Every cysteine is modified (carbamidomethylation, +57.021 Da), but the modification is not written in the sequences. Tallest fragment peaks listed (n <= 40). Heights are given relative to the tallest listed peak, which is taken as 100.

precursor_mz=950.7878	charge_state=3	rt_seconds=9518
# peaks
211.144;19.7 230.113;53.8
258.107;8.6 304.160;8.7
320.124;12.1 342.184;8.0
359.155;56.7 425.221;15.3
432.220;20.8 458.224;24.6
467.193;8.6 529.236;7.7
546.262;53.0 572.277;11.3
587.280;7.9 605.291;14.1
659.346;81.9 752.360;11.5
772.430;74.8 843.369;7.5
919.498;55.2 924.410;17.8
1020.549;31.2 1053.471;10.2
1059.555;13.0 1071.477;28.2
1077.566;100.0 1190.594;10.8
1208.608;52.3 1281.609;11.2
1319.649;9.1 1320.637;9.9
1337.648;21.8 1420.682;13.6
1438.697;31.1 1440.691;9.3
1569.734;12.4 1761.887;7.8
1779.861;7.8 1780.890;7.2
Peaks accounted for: 304.16 y2 +ER, 432.22 y4 +GA, 546.26 y5 +N, 659.35 y6 +I, 772.43 y7 +I, 919.50 y8 +F, 1020.55 y9 +T, 1077.57 y10 +G, 1208.61 y11 +M, 1337.65 y12 +E, 1438.70 y13 +T, 1569.73 y14 +M, 1779.86 y16 +PL, 230.11 b2 +TQ, 359.16 b3 +E, 458.22 b4 +V, 605.29 b5 +F, 752.36 b6 +F, 924.41 b8 +GD, 1071.48 b9 +F, 1281.61 b11 +PL, 529.24 y5-17, 1059.56 y10-18, 1190.59 y11-18, 1319.65 y12-18, 1420.68 y13-18, 587.28 b5-18, 1053.47 b9-18, 211.14 int. PL, 258.11 int. QE, 320.12 int. FGD, 342.18 int. PLM, 467.19 int. FFGD, 572.28 int. PLMTE
Best match: TQEVFFGDFPLMTEMGTFIINGAER
Chance of being right: 99%
Modifications: none; Chemical formula: C129H192N30O39S2; Share of listed intensity explained: 94%; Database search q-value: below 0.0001; Protein match: DNA-directed RNA polymerase subunit beta (rpoB, Q8DS46); Location: 108-132; Organism: Streptococcus mutans; Precursor neutral mass: 2849.342 Da; Residues the ladder does not order: T1-Q2, G7-D8, P10-L11, G22-A23, E24-R25

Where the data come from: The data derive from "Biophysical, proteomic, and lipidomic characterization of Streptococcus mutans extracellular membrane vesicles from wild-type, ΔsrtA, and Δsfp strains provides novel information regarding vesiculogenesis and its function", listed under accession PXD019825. The sample analysed here came from Streptococcus mutans serotype C. Experimental condition: material: cytoplasmic membrane; medium: Terleckyj defined medium; genotype: srtA deletion. Peptides were generated by digestion with trypsin. The spectra were recorded on Q Exactive HF.